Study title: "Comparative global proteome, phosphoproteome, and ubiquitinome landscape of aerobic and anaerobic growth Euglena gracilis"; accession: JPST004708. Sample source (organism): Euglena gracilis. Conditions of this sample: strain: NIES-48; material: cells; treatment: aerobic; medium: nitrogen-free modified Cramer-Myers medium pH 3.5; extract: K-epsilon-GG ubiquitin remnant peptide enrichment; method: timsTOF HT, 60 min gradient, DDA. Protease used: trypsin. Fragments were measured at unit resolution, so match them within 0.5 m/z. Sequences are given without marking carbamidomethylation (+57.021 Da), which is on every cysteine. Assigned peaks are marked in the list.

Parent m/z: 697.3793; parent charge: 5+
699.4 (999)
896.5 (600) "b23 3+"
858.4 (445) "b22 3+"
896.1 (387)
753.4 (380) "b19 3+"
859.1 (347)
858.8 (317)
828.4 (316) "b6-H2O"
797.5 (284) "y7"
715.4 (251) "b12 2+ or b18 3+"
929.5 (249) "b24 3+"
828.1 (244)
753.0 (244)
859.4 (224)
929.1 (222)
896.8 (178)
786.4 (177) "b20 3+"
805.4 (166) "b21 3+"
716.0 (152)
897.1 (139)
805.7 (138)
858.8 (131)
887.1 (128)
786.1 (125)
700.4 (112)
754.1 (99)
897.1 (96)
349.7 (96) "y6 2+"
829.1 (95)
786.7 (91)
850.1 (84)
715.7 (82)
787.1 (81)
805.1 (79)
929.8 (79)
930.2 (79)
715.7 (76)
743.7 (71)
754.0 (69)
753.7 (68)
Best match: LERYRQGEIINGRWAMLGIVGCIVPELLAR (0.90)
Elemental formula: C155H256N46O41S2 | Monoisotopic mass: 3481.8803 Da | Precursor mass error: -5.8 ppm | Matched intensity: 36% | Cleavages seen: 6 of 29 | Source protein: Chloroplast light-harvesting complex II protein Lhcbm3 (A4QPH9) | Position in protein: 146-175 | Stretches of unproven order: L1-I19, P25-R30